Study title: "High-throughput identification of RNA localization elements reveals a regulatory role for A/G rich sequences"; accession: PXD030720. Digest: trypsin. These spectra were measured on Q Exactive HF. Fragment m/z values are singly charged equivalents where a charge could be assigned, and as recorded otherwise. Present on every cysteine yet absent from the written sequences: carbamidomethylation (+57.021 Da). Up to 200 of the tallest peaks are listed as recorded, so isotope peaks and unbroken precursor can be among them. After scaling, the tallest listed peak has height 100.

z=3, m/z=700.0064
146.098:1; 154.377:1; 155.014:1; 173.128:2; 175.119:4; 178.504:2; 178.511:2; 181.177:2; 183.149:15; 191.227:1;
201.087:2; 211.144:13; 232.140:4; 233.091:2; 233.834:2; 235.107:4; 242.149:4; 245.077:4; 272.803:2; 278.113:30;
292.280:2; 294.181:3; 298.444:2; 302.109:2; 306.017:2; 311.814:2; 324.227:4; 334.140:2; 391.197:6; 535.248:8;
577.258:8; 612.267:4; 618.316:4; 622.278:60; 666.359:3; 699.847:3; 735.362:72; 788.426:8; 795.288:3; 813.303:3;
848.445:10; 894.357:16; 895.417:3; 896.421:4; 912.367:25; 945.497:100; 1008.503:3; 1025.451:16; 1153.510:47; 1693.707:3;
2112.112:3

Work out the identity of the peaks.
y1 +R: 175.119
y2 +G: 232.140
y5 +SSE: 535.248
y6 +S: 622.278
y7 +L: 735.362
y8 +L: 848.445
y9 +P: 945.497
b2 +ED: 245.077
b7: 813.303
b8 +V: 912.367
b9 +L: 1025.451
b10 +Q: 1153.510
b10^2+: 577.258
b7-H2O: 795.288
b8-H2O: 894.357
internal PL-CO: 183.149
internal PL: 211.144
internal LQ: 242.149
internal PLL: 324.227

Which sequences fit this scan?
{"EDQSSHEVLQPLLSSSEGR": "99%"}

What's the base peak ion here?
The peak at m/z 945.497 is the ion y9, which here means the last 9 residues (PLLSSSEGR), charge 1+.

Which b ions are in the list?
b2, b7, b8, b9 and b10.